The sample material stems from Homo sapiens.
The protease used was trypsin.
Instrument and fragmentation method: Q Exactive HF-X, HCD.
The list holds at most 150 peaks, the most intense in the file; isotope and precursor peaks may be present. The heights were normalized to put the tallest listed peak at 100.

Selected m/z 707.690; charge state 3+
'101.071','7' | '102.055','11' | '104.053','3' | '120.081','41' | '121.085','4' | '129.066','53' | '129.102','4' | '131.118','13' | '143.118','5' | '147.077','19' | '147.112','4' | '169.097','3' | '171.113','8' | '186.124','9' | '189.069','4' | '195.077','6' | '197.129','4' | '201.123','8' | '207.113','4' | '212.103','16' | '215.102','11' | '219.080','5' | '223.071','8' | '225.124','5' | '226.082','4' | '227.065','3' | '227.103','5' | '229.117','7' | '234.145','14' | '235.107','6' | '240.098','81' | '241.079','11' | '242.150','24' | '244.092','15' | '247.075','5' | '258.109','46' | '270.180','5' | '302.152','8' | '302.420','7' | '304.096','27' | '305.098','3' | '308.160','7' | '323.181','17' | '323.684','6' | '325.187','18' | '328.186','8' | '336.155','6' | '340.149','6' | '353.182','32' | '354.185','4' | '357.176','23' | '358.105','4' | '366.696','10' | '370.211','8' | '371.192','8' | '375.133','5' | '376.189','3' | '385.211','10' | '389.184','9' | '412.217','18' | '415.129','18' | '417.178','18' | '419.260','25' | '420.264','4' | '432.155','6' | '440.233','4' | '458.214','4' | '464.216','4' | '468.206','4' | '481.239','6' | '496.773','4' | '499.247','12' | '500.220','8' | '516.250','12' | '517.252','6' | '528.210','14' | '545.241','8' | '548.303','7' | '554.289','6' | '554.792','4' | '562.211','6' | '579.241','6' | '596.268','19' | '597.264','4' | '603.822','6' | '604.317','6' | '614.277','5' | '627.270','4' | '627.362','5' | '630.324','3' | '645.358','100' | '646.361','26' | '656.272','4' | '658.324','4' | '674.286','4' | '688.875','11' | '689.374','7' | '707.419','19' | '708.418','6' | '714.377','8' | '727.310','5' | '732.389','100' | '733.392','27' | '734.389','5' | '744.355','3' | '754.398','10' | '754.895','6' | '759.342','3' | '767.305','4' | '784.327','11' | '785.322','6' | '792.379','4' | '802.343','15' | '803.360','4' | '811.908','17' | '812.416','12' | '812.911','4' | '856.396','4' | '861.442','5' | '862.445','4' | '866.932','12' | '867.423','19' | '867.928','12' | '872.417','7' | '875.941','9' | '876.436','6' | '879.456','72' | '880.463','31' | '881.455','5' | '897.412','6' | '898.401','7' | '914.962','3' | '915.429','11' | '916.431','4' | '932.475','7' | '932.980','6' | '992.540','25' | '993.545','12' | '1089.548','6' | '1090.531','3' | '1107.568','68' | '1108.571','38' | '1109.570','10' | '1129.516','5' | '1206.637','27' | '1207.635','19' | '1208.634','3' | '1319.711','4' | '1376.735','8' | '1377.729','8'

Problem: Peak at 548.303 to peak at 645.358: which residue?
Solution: A residue mass of 97.053, that of proline (P), matches the observed gap of 97.055.

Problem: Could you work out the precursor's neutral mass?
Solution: 2120.048 Da. Working: subtract the proton mass 1.00728 from the m/z, then multiply by 3.

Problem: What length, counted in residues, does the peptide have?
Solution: 18 residues.

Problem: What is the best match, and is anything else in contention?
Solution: EQLQDMGLVDLFSPEK[+57.0215]SK
Posterior probability: 0.90

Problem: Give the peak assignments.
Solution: {"101.071": "imm Q", "102.055": "a1", "104.053": "imm M", "120.081": "imm F", "121.085": "imm F+i", "129.102": "y1-H2O", "143.118": "int. GL-CO", "147.112": "y1", "171.113": "int. GL", "189.069": "int. MG", "201.123": "int. DL-CO", "207.113": "int. FS-CO", "215.102": "int. VD", "219.080": "int. DM-CO", "227.103": "int. PE", "229.117": "int. DL", "234.145": "y2", "235.107": "int. FS", "240.098": "b2-H2O", "241.079": "b2-NH3", "242.150": "int. QL", "244.092": "int. QD", "247.075": "int. DM", "258.109": "b2", "270.180": "int. GLV", "302.152": "int. MGL", "304.096": "int. DMG", "305.098": "int. DMG+i", "323.181": "y5^2", "323.684": "y5^2+i", "328.186": "int. LVD", "353.182": "b3-H2O", "354.185": "b3-H2O+i", "357.176": "int. LQD", "366.696": "y6^2", "370.211": "int. QLQ", "371.192": "b3", "375.133": "int. QDM", "376.189": "int. DLF", "385.211": "int. GLVD", "412.217": "int. PEK[+57.0215]", "417.178": "int. DMGL", "419.260": "y3", "420.264": "y3+i", "432.155": "int. QDMG", "440.233": "y7^2", "481.239": "b4-H2O", "496.773": "y8^2", "499.247": "b4", "548.303": "y4", "554.289": "y9^2", "554.792": "y9^2+i", "596.268": "b5-H2O", "603.822": "y10^2", "614.277": "b5", "645.358": "y5", "646.361": "y5+i", "688.875": "y12^2", "689.374": "y12^2+i", "714.377": "y6-H2O", "727.310": "b6-H2O", "732.389": "y6", "733.392": "y6+i", "734.389": "y6+2i", "754.398": "y13^2", "754.895": "y13^2+i", "784.327": "b7-H2O", "802.343": "b7", "811.908": "y14^2", "812.416": "y14^2+i", "812.911": "y14^2+2i", "861.442": "y7-H2O", "862.445": "y7-H2O+i", "866.932": "y15-H2O^2", "867.423": "y15-NH3^2", "867.928": "y15-NH3^2+i", "875.941": "y15^2", "876.436": "y15^2+i", "879.456": "y7", "880.463": "y7+i", "897.412": "b8-H2O", "898.401": "b8-NH3", "915.429": "b8", "916.431": "b8+i", "932.475": "y16^2", "932.980": "y16^2+i", "992.540": "y8", "993.545": "y8+i", "1089.548": "y9-H2O", "1090.531": "y9-NH3", "1107.568": "y9", "1108.571": "y9+i", "1109.570": "y9+2i", "1129.516": "b10", "1206.637": "y10", "1207.635": "y10+i", "1208.634": "y10+2i", "1319.711": "y11", "1376.735": "y12", "1377.729": "y12+i"}

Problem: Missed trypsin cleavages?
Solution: Missed sites: 0.

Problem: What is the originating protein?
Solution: Antithrombin-III (SERPINC1, P01008), residues 365 to 382.